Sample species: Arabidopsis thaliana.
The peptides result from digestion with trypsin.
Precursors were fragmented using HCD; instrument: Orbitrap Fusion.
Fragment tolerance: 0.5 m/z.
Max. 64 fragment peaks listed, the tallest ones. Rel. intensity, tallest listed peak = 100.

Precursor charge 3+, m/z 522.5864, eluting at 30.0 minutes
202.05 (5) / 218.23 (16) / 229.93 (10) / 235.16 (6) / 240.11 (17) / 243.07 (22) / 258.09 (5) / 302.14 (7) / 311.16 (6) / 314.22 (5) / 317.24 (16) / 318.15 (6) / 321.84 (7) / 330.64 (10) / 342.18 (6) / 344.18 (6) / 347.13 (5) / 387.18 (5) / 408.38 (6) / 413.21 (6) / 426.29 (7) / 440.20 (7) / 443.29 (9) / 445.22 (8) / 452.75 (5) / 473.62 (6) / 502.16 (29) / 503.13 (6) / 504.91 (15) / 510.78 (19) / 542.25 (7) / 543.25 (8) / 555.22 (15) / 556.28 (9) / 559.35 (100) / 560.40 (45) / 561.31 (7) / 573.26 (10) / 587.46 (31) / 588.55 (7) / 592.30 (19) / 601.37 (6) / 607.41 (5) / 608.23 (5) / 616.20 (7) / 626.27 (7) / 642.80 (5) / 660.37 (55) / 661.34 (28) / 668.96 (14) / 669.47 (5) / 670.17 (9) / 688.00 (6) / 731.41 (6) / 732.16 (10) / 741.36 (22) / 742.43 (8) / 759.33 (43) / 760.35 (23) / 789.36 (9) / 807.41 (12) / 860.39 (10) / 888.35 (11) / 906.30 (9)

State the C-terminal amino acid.
Residue: lysine (K).

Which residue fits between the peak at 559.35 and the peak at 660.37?
Taking the difference yields 101.02, in agreement with threonine (T), residue mass 101.05.

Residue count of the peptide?
It has 15 residues.

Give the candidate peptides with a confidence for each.
EKAEDADFTGGQVAK, near certain

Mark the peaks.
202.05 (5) [unknown] / 218.23 (16) [y2] / 229.93 (10) [unknown] / 235.16 (6) [unknown] / 240.11 (17) [b2-H2O] / 243.07 (22) [unknown] / 258.09 (5) [b2] / 302.14 (7) [unknown] / 311.16 (6) [b3-H2O] / 314.22 (5) [unknown] / 317.24 (16) [y3] / 318.15 (6) [unknown] / 321.84 (7) [unknown] / 330.64 (10) [y7++] / 342.18 (6) [unknown] / 344.18 (6) [unknown] / 347.13 (5) [unknown] / 387.18 (5) [unknown] / 408.38 (6) [unknown] / 413.21 (6) [unknown] / 426.29 (7) [unknown] / 440.20 (7) [b4-H2O] / 443.29 (9) [unknown] / 445.22 (8) [unknown] / 452.75 (5) [unknown] / 473.62 (6) [unknown] / 502.16 (29) [unknown] / 503.13 (6) [unknown] / 504.91 (15) [unknown] / 510.78 (19) [unknown] / 542.25 (7) [unknown] / 543.25 (8) [unknown] / 555.22 (15) [b5-H2O or y11++] / 556.28 (9) [unknown] / 559.35 (100) [y6] / 560.40 (45) [y6 iso1] / 561.31 (7) [unknown] / 573.26 (10) [b5] / 587.46 (31) [unknown] / 588.55 (7) [unknown] / 592.30 (19) [unknown] / 601.37 (6) [unknown] / 607.41 (5) [unknown] / 608.23 (5) [unknown] / 616.20 (7) [unknown] / 626.27 (7) [b6-H2O] / 642.80 (5) [unknown] / 660.37 (55) [y7] / 661.34 (28) [y7 iso1] / 668.96 (14) [unknown] / 669.47 (5) [unknown] / 670.17 (9) [unknown] / 688.00 (6) [unknown] / 731.41 (6) [unknown] / 732.16 (10) [unknown] / 741.36 (22) [b7-H2O] / 742.43 (8) [b7-H2O iso1] / 759.33 (43) [b7] / 760.35 (23) [b7 iso1] / 789.36 (9) [unknown] / 807.41 (12) [y8] / 860.39 (10) [unknown] / 888.35 (11) [b8-H2O] / 906.30 (9) [b8]

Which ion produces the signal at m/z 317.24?
That's y3 at m/z 317.24, in other words the last 3 residues (VAK), charge 1+.

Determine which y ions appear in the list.
y2, y3, y6, y7 and y8.